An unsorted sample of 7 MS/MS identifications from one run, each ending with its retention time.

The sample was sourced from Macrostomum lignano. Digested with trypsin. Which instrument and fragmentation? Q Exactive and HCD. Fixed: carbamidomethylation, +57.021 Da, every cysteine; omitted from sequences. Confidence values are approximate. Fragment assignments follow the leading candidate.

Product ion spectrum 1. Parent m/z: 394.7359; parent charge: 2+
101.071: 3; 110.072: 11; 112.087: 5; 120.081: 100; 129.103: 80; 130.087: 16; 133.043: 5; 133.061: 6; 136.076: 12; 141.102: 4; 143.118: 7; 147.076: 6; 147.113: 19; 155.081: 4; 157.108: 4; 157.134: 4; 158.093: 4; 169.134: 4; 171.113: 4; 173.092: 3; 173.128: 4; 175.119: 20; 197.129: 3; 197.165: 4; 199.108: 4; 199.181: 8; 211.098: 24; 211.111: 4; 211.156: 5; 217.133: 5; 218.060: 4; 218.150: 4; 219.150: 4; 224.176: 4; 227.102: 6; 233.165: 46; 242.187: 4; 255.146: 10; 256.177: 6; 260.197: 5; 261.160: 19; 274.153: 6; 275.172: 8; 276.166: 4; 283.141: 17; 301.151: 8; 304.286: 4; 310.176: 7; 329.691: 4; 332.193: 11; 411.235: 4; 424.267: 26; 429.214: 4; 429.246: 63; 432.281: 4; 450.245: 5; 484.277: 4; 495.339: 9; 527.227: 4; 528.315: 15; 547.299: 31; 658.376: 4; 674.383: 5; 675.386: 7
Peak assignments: 147.113 y1 +K, 218.150 y2 +A, 275.172 y3 +G, 332.193 y4 +G, 429.246 y5 +P, 528.315 y6 +V, 675.386 y7 +F, 261.160 b2 +IF, 129.103 y1-H2O, 130.087 y1-NH3, 233.165 a2, 155.081 int PG, 169.134 int VP-CO, 197.129 int VP, 283.141 int PGGA, 120.081 Imm-F
Hits: {"IFVPGGAK": "99%"}
Recorded at 26.5 min

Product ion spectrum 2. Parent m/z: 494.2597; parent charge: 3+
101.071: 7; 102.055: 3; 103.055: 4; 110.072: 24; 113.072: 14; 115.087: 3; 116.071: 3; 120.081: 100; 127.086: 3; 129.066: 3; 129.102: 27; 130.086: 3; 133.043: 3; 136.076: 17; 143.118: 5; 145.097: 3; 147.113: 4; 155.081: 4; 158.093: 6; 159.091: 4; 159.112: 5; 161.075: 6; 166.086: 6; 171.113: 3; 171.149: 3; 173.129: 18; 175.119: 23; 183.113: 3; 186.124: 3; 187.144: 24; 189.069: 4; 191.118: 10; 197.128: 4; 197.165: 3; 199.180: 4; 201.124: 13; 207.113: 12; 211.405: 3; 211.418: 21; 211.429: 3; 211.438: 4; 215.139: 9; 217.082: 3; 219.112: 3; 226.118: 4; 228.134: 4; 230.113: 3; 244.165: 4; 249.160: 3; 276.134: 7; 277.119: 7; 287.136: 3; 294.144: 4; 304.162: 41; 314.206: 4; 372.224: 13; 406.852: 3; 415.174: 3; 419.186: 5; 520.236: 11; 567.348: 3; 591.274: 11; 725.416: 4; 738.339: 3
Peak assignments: 175.119 y1 +R, 304.162 y2 +E, 419.186 y3 +D, 520.236 y4 +T, 591.274 y5 +A, 738.339 y6 +F, 158.093 y1-NH3, 287.136 y2-NH3, 567.348 b5-H2O, 725.416 b7-H2O, 102.055 Imm-E, 120.081 Imm-F
Hits: {"KLLETASFATDER": "99%"}
Recorded at 29.9 min

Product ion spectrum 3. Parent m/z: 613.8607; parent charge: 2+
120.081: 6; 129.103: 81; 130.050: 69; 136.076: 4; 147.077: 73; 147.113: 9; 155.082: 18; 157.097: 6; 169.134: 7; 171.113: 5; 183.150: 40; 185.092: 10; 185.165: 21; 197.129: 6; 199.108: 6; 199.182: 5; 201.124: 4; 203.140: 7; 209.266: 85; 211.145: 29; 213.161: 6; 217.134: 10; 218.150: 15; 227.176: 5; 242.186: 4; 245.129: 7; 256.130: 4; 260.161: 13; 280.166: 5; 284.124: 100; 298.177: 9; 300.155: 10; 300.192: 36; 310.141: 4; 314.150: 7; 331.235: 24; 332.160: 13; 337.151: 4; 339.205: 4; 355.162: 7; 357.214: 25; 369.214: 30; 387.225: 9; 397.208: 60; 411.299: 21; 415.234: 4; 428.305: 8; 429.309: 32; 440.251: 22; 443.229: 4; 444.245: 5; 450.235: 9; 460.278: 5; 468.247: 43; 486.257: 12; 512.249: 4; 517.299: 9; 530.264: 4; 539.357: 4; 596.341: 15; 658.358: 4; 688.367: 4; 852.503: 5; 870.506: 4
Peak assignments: 147.077 y1 +Q, 260.161 y2 +L, 357.214 y3 +P, 444.245 y4 +S, 688.367 y6 +PF, 213.161 b2 +VL, 539.357 b5 +KPT, 870.506 b8 +PFS, 130.050 y1-NH3, 339.205 y3-H2O, 852.503 b8-H2O, 185.165 a2, 280.166 int SPL-H2O, 298.177 int SPL, 314.150 int PFS-H2O, 332.160 int PFS, 443.229 int PTPF, 530.264 int PTPFS, 120.081 Imm-F
Hits: {"VLKPTPFSPLQ": "99%"}
Recorded at 38.9 min

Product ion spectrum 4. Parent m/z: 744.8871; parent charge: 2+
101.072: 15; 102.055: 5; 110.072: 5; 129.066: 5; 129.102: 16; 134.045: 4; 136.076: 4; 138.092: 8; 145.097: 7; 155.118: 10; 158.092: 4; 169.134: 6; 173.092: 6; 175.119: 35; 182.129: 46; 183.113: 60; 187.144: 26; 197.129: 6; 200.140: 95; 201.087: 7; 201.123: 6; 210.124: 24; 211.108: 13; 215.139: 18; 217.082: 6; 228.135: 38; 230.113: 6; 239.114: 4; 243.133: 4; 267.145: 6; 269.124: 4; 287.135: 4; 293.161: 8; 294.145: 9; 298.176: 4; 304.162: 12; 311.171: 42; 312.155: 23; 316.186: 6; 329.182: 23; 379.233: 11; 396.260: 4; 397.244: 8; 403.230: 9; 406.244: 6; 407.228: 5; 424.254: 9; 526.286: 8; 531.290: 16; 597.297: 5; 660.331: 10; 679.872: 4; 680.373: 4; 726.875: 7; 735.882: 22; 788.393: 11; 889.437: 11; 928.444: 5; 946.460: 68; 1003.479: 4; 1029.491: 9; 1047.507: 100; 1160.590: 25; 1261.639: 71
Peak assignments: 175.119 y1 +R, 304.162 y2 +E, 403.230 y3 +V, 531.290 y4 +Q, 660.331 y5 +E, 788.393 y6 +Q, 889.437 y7 +T, 946.460 y8 +G, 1047.507 y9 +T, 1160.590 y10 +I, 1261.639 y11 +T, 228.135 b2 +QV, 329.182 b3 +T, 158.092 y1-NH3, 287.135 y2-NH3, 928.444 y8-H2O, 1029.491 y9-H2O, 210.124 b2-H2O, 211.108 b2-NH3, 311.171 b3-H2O, 312.155 b3-NH3, 424.254 b4-H2O, 526.286 b5-NH3, 101.072 a1, 200.140 a2, 735.882 parent-H2O++, 183.113 int VT-H2O, 187.144 int TI-CO, 197.129 int TI-H2O, 201.123 int VT, 215.139 int TI, 230.113 int TQ, 298.176 int TIT-H2O, 316.186 int TIT, 102.055 Imm-E
Hits: {"QVTITGTQEQVER": "99%"}
Recorded at 25.8 min

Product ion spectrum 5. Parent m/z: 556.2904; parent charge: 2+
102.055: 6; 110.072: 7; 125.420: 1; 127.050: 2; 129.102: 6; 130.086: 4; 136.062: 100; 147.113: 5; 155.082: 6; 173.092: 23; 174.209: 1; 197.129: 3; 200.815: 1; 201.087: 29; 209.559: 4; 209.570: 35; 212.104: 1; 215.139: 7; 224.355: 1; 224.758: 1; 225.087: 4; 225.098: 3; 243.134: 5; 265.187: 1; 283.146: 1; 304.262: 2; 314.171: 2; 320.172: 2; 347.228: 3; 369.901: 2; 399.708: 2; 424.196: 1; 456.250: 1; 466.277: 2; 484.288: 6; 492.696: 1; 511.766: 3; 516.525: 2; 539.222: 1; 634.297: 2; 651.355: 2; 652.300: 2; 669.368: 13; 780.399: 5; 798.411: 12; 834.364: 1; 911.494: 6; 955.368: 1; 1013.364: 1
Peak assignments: 147.113 y1 +K, 347.228 y3 +SL, 484.288 y4 +H, 669.368 y6 +GQ, 798.411 y7 +E, 399.708 y7++, 911.494 y8 +I, 456.250 y8++, 201.087 b2 +AE, 314.171 b3 +I, 129.102 y1-H2O, 130.086 y1-NH3, 466.277 y4-H2O, 651.355 y6-H2O, 780.399 y7-H2O, 511.766 y9-H2O++, 173.092 a2, 102.055 Imm-E, 110.072 Imm-H
Hits: {"AEIEGQHSLK": "99%"}
Recorded at 18.3 min

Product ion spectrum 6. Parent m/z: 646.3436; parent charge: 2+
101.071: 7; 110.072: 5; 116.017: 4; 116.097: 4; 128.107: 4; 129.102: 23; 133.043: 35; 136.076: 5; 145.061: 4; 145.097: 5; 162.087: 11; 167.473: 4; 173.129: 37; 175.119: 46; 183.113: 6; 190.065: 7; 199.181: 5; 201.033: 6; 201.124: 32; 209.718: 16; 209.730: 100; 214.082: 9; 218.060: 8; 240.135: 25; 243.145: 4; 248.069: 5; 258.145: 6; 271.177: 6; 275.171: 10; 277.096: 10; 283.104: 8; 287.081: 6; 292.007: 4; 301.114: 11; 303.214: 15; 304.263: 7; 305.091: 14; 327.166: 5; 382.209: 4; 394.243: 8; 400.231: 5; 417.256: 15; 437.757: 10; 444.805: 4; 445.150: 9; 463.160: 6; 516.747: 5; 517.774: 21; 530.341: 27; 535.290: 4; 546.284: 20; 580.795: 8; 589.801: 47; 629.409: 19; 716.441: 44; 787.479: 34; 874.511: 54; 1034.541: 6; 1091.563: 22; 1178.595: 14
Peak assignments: 175.119 y1 +R, 303.214 y2 +K, 417.256 y3 +N, 530.341 y4 +L, 629.409 y5 +V, 716.441 y6 +S, 787.479 y7 +A, 394.243 y7++, 874.511 y8 +S, 437.757 y8++, 1034.541 y9 +C, 517.774 y9++, 1091.563 y10 +G, 546.284 y10++, 1178.595 y11 +S, 589.801 y11++, 201.124 b2 +IS, 258.145 b3 +G, 400.231 y3-NH3, 580.795 y11-H2O++, 183.113 b2-H2O, 240.135 b3-H2O, 173.129 a2, 145.061 int SG, 190.065 int GC-CO, 218.060 int GC, 243.145 int NK, 248.069 int CS, 287.081 int SGC-H2O, 305.091 int SGC, 133.043 Imm-C(cam)
Hits: {"ISGCSASVLNKR": "99%"}
Recorded at 21.6 min

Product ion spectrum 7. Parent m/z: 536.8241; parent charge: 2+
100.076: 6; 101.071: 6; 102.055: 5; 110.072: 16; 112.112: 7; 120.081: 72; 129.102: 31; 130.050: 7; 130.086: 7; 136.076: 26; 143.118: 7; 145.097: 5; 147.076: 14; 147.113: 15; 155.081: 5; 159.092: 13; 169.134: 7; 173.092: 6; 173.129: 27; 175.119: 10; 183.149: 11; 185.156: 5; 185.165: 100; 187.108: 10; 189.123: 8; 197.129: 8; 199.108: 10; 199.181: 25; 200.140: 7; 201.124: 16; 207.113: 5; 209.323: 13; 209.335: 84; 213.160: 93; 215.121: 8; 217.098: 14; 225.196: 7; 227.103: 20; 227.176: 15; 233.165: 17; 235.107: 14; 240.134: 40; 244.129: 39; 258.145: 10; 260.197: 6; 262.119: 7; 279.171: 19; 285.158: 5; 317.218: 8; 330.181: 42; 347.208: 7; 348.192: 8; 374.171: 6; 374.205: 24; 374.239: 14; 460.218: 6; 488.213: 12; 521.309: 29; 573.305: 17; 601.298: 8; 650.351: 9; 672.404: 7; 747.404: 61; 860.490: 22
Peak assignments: 147.113 y1 +K, 260.197 y2 +I, 317.218 y3 +G, 374.239 y4 +G, 521.309 y5 +F, 650.351 y6 +E, 747.404 y7 +P, 374.205 y7++, 860.490 y8 +L, 213.160 b2 +VL, 129.102 y1-H2O, 130.086 y1-NH3, 185.165 a2, 262.119 int FGG, 374.171 int PEF, 488.213 int PEFGG, 601.298 int PEFGGI, 102.055 Imm-E, 120.081 Imm-F
Hits: {"VLLPEFGGIK": "99%"}
Recorded at 46.0 min